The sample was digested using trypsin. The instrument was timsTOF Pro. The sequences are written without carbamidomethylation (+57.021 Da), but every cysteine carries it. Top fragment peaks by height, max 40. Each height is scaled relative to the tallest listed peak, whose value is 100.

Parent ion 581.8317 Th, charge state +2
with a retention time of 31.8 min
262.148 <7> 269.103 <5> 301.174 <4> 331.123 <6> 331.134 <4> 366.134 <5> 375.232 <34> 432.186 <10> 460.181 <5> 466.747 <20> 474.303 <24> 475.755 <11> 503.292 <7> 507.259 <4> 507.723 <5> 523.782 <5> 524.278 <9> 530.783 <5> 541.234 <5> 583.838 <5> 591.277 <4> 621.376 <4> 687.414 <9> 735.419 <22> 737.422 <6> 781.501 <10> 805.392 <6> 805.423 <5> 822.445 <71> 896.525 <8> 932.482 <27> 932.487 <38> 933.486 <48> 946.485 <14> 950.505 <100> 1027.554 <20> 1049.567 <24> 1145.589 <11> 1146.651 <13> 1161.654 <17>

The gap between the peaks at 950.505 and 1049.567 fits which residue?
A difference of 99.062 is observed; it matches valine (V), residue mass 99.068.

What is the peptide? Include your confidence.
IVQSNFVLSR (99%)

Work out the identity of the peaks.
262.148 y2 | 375.232 y3 | 474.303 y4 | 621.376 y5 | 735.419 y6 | 822.445 y7 | 950.505 y8 | 475.755 y8 2+ | 1049.567 y9 | 805.423 y7-NH3 | 932.487 y8-H2O | 933.486 y8-NH3 | 466.747 y8-H2O 2+ | 524.278 b5-H2O

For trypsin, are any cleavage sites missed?
No missed cleavages.